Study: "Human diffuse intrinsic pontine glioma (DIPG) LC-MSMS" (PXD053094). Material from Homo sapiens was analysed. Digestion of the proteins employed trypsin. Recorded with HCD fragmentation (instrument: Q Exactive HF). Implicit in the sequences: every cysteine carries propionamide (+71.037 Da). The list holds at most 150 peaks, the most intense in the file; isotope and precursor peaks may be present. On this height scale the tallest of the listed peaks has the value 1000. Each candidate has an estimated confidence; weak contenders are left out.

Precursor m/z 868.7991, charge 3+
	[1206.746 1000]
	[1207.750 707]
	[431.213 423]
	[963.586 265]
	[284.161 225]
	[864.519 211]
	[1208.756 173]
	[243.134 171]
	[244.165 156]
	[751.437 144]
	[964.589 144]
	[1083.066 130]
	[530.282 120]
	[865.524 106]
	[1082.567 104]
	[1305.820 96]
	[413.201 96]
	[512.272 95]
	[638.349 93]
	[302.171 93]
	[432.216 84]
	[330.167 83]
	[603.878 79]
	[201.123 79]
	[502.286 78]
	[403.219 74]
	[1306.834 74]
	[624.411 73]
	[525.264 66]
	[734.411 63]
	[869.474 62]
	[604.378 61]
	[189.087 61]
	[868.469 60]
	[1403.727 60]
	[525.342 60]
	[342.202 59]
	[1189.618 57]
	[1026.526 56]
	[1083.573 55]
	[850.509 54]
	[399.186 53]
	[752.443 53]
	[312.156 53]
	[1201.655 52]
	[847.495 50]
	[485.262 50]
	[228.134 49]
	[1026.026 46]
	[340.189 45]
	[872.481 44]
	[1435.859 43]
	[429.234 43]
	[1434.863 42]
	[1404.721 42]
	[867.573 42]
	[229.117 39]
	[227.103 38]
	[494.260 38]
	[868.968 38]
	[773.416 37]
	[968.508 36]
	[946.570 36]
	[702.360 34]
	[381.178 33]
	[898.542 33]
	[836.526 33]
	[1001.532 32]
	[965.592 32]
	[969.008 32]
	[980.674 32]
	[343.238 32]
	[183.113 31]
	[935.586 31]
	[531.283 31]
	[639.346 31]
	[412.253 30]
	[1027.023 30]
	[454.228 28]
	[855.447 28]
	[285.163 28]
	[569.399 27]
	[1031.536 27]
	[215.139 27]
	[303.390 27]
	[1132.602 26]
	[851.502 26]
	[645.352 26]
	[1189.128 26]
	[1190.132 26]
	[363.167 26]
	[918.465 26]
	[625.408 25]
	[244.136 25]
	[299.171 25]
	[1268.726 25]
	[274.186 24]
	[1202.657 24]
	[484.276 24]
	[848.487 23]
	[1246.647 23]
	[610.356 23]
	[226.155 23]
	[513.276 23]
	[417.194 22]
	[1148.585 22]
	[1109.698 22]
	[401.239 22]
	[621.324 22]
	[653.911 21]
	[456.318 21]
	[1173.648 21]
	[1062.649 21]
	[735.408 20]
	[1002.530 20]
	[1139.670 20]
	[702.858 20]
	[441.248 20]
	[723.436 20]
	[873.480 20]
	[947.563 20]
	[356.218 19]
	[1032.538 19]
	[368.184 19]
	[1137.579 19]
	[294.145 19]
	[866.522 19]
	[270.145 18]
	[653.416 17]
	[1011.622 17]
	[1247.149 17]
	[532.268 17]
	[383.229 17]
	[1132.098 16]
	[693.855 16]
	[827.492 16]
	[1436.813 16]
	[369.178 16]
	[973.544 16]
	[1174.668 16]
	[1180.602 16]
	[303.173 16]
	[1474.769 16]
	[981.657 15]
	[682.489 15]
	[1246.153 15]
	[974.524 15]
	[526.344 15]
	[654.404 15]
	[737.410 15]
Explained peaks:
274.186 y2
532.268 y4
645.352 y5
773.416 y6
872.481 y7
1001.532 y8
1148.585 y9
1403.727 y12
702.360 y12 2+
1474.769 y13
1026.026 y18 2+
1082.567 y19 2+
1132.098 y20 2+
1189.128 y21 2+
1246.153 y22 2+
228.134 b2
441.248 b4
918.465 b8
1031.536 b9
1201.655 b11
855.447 y7-NH3
693.855 y12-NH3 2+
1180.602 y21-NH3 2+
702.858 y12 2+ isotope
873.480 y7 isotope
1002.530 y8 isotope
1026.526 y18 2+ isotope
1027.023 y18 2+ 2nd isotope
1032.538 b9 isotope
1083.066 y19 2+ isotope
1083.573 y19 2+ 2nd isotope
1132.602 y20 2+ isotope
1202.657 b11 isotope
1246.647 y22 2+ isotope
1247.149 y22 2+ 2nd isotope
1404.721 y12 isotope
Putative IDs:
1. INNVIDNLIVAPGTFEVQIEEVR plus a sodium ion in place of a proton (+21.982 Da), site not determined, toss-up
Observed mass: 2603.375 Da